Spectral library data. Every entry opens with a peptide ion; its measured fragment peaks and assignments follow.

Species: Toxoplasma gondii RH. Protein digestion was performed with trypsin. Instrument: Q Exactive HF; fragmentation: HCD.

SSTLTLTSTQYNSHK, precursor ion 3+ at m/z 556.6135
120.08, int 26
129.07, int 31
129.10, int 34 y1-H2O
130.05, int 9
130.09, int 17 y1-NH3
136.08, int 53 immonium Y
143.12, int 9
147.08, int 36 a2
147.11, int 14 y1
153.07, int 10
158.09, int 16
169.13, int 10
171.08, int 15
175.07, int 17 b2
175.12, int 41
185.16, int 29
186.09, int 10
187.07, int 11
187.14, int 100
189.09, int 8
197.13, int 16
212.10, int 9
213.16, int 11
215.14, int 46
219.79, int 66
219.81, int 8
225.10, int 10
226.08, int 17
226.12, int 10
235.14, int 10
240.10, int 18
242.15, int 13
243.11, int 9
246.16, int 14
258.11, int 36 b3-H2O
284.17, int 11 y2
297.12, int 26
297.15, int 8
298.12, int 8
298.18, int 11 int. TLT-H2O
316.19, int 14 int. TLT
352.20, int 17
357.07, int 13
371.20, int 16 y3
476.25, int 8
482.73, int 11 y8(2+)
485.25, int 20 y4
513.32, int 92
533.25, int 9 y9(2+)
564.30, int 9
628.34, int 11
648.31, int 34 y5
664.33, int 11
702.34, int 10
702.84, int 11
759.35, int 11 y6-NH3
776.36, int 13 y6
815.44, int 14
867.40, int 8
877.42, int 23 y7
964.46, int 27 y8
965.45, int 10
974.50, int 45
1065.49, int 38 y9
Probability correct: 0.99

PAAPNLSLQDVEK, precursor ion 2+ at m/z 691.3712
101.07, int 7 immonium Q
102.06, int 13 immonium E
110.07, int 8
120.08, int 17
129.10, int 22 y1-H2O
130.09, int 8 y1-NH3
136.08, int 17
141.10, int 42 a2
147.11, int 17 y1
157.13, int 60
169.10, int 100 b2
175.12, int 11
183.11, int 5 int. LS-H2O
185.13, int 30
189.09, int 7
197.13, int 7
199.18, int 6
201.12, int 9 int. LS
204.13, int 16
212.10, int 28 int. PN
213.09, int 5
215.14, int 13
217.08, int 34
220.54, int 31
220.56, int 5
228.13, int 5 int. NL
231.10, int 36
240.13, int 56 b3
241.08, int 5
243.13, int 14
244.09, int 6 int. QD
258.15, int 8 y2-H2O
276.16, int 6 y2
315.17, int 10 int. NLS
325.19, int 13 int. PNL
326.17, int 6
330.17, int 14
333.18, int 11
344.18, int 5
362.19, int 10
375.22, int 5 y3
406.20, int 5
412.22, int 5 int. PNLS
413.20, int 9
431.21, int 10
446.26, int 13
490.25, int 8 y4
542.24, int 5
557.29, int 5
571.80, int 17 y10(2+)
575.30, int 8
601.28, int 7 y5-NH3
618.31, int 10 y5
731.39, int 10 y6
738.36, int 7
768.39, int 10
818.42, int 25 y7
931.51, int 14 y8
939.44, int 11
1045.55, int 14 y9
1068.48, int 10
1142.60, int 41 y10
1197.52, int 11
1213.63, int 9 y11
Probability correct: 0.99